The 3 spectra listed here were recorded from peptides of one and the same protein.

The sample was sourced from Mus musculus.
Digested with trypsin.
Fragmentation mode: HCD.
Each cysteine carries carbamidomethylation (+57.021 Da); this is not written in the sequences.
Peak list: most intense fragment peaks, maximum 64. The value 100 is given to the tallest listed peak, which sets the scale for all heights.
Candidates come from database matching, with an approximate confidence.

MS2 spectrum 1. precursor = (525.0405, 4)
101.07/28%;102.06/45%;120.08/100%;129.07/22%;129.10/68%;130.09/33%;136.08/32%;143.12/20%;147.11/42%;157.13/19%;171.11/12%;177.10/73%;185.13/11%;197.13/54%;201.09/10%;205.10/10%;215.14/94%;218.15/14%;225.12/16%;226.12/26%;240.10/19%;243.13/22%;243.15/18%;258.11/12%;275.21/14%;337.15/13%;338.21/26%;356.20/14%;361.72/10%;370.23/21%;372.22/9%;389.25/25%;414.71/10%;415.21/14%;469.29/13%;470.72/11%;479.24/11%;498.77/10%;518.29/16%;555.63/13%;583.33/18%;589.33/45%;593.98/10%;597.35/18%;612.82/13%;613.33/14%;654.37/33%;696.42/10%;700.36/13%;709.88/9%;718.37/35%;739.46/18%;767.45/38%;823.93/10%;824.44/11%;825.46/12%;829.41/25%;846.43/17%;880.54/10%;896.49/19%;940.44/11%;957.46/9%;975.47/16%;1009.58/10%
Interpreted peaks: y1 +K at 147.11; y2 +K at 275.21; y3 +N at 389.25; y4 +E at 518.29; y5 +A at 589.33; y6 +E at 718.37; y7 +Q at 846.43; y8 +E at 975.47; b2 +EL at 243.13; b9 at 1009.58; y1-18 at 129.10; y1-17 at 130.09; y3-17 at 372.22; y6-18 at 700.36; y7-17 at 829.41; y7-18^2 at 414.71; y7-17^2 at 415.21; y8-18 at 957.46; y8-18^2 at 479.24; b2-18 at 225.12; b3-18 at 338.21; a1 at 102.06; a2 at 215.14; AQR internal at 356.20; LAQR internal at 469.29; Imm-Q at 101.07
Rank 1: ELLAQRLQGLEQEAENKK
Confidence: 99%
Next best: none

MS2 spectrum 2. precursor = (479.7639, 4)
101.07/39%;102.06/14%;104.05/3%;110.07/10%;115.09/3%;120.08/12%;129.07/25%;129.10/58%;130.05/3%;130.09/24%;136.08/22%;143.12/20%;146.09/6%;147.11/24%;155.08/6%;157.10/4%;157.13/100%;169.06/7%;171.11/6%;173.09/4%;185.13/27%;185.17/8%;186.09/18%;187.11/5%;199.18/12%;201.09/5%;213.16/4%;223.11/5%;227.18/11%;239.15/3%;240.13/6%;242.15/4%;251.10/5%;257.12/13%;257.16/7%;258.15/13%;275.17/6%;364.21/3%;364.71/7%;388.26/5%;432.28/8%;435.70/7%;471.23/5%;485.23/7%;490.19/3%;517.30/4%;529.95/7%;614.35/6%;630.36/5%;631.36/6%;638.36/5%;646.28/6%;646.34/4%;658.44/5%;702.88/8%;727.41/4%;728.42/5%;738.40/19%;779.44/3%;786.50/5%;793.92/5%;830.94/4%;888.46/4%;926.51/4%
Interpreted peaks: y1 +K at 147.11; y2 +Q at 275.17; y3 +L at 388.26; y4 +E at 517.30; y5 +E at 646.34; y10^2 at 638.36; y11^2 +E at 702.88; y12^2 +A at 738.40; y14^2 +GQ at 830.94; b2 +AL at 185.13; y1-18 at 129.10; y1-17 at 130.09; y2-18 at 257.16; y2-17 at 258.15; y13-17^2 at 793.92; a2 at 157.13; LAG internal at 242.15; AGQ internal at 257.12; Imm-Q at 101.07; Imm-E at 102.06; Imm-M at 104.05
Rank 1: ALAGQAELTRKMEELQK
Confidence: 99%
Next best: none

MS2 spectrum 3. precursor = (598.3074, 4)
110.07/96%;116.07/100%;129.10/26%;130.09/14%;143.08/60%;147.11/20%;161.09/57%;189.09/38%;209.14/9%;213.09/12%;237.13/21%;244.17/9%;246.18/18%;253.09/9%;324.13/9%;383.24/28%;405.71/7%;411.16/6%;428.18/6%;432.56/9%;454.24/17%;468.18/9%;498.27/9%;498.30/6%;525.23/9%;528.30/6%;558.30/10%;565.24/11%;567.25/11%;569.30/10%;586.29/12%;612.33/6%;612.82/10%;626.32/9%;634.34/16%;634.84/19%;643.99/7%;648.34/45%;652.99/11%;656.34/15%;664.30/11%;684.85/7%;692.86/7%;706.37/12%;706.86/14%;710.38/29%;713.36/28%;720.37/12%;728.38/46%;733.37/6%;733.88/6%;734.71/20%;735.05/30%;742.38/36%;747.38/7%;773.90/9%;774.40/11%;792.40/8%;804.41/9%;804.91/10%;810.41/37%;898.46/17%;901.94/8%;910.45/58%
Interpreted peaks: y1 +K at 147.11; y2 +V at 246.18; y3 +H at 383.24; y4 +D at 498.27; y5 +A at 569.30; y6 +S at 656.34; y7 +G at 713.36; y8 +P at 810.41; y8^2 at 405.71; y9^2 +P at 454.24; y17^3 at 626.32; y20^3 +PDL at 734.71; b2 +ST at 189.09; b8 at 898.46; b12^2 at 706.86; b13^2 +A at 742.38; y1-18 at 129.10; y1-17 at 130.09; y8-18 at 792.40; b13-18^2 at 733.37; a2 at 161.09; HV-28 internal at 209.14; PD internal at 213.09; HV internal at 237.13; DH internal at 253.09; ADH internal at 324.13; SADH internal at 411.16; PGSAD internal at 428.18; DLLR internal at 498.30; PPGSAD internal at 525.23; PGSADH internal at 565.24; PDLLRD internal at 710.38; Imm-H at 110.07; b13-18^2 isotope at 733.88; y20^3 isotope at 735.05
Rank 1: STPDLLRDQRETAPPGSADHVK
Confidence: 99%
Next best: none

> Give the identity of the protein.
Cingulin (Cgn, P59242).

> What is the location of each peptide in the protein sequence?
STPDLLRDQRETAPPGSADHVK (282-303), ALAGQAELTRKMEELQK (345-361), ELLAQRLQGLEQEAENKK (925-942).

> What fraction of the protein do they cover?
A total of 57 of 1191 residues (5%).